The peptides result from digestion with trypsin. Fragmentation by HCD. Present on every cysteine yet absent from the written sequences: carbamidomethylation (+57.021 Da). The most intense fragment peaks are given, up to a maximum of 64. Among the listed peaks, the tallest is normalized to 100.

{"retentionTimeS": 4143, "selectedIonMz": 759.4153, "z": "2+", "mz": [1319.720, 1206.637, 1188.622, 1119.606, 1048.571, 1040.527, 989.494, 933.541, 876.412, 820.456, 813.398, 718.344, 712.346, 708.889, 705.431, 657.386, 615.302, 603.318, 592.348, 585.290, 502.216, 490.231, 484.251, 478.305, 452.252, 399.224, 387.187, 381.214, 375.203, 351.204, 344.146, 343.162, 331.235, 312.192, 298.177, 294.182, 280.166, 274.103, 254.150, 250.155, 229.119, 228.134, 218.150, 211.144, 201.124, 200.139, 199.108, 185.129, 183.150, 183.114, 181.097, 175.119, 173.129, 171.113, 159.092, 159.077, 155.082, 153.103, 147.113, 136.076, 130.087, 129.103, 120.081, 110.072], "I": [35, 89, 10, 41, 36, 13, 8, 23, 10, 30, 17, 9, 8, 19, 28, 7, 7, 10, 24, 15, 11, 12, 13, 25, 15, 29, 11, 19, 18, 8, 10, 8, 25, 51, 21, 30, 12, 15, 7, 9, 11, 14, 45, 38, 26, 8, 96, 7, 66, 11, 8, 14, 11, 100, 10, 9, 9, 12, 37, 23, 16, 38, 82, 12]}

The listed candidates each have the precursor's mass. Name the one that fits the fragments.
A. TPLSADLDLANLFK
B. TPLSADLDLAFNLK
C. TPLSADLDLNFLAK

(C)

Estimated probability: 99%
Identified fragments: 171.113 (a2), 199.108 (b2), 1206.637 (y11), 120.081 (imm F), 183.150 (internal-PL-CO), 312.192 (b3), 218.150 (y2), 1119.606 (y10), 211.144 (internal-PL), 129.103 (y1-H2O), 147.113 (y1), 1048.571 (y9), 1319.720 (y12), 820.456 (y7), 294.182 (b3-H2O), 399.224 (b4), 705.431 (y6), 201.124 (y2-NH3), 331.235 (y3), 478.305 (y4), 592.348 (y5), 933.541 (y8), 298.177 (internal-PLS), 708.889 (y13^2), 381.214 (b4-H2O), 375.203 (internal-LNF), 813.398 (b8), 130.087 (y1-NH3), 452.252 (b5-H2O), 585.290 (b6), 274.103 (internal-SAD), 228.134 (internal-LN), 1040.527 (b10), 490.231 (internal-DLNF), 280.166 (internal-PLS-H2O), 229.119 (internal-DL), 387.187 (internal-LSAD), 344.146 (internal-DLD), 1188.622 (y11-H2O), 159.077 (internal-SA), 181.097 (b2-H2O), 343.162 (internal-DLN), 200.139 (y2-H2O), 185.129 (internal-LA)